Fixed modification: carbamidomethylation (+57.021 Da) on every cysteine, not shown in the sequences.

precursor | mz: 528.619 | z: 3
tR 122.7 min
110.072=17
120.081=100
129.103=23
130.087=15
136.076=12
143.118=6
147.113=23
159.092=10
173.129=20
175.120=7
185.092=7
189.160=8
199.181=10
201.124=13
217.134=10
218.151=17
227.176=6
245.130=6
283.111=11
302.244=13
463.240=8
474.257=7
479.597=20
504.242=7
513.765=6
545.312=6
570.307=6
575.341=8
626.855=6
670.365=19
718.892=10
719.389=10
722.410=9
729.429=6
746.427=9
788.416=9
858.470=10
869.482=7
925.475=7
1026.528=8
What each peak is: 147.113 is y1 +K | 218.151 is y2 +A | 788.416 is y7 | 925.475 is y8 +H | 463.240 is y8²⁺ | 1026.528 is y9 +T | 513.765 is y9²⁺ | 570.307 is y10²⁺ +L | 626.855 is y11²⁺ +L | 670.365 is y12²⁺ +S | 718.892 is y13²⁺ +P | 479.597 is y13³⁺ | 245.130 is b2 +FP | 129.103 is y1-H2O | 130.087 is y1-NH3 | 201.124 is y2-NH3 | 217.134 is a2 | 185.092 is internal PS | 199.181 is internal LL-CO | 227.176 is internal LL | 110.072 is immonium H | 120.081 is immonium F | 719.389 is y13²⁺ iso1
Sequence: FPSLLTHNEN(+0.98)LVAK (confidence 0.50) / FPSLLTHN(+0.98)ENLVAK (confidence 0.45)
Localization is not certain.
Precursor neutral mass: 1582.835 Da

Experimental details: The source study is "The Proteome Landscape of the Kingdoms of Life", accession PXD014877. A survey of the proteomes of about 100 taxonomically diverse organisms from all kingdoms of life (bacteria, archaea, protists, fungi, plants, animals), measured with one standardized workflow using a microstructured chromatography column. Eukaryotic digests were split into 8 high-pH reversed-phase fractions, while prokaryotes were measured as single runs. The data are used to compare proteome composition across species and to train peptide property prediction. The sample: organism: Gallus gallus; fraction: high-pH fraction 7. Cleaved with trypsin. Measured on Q Exactive (HCD).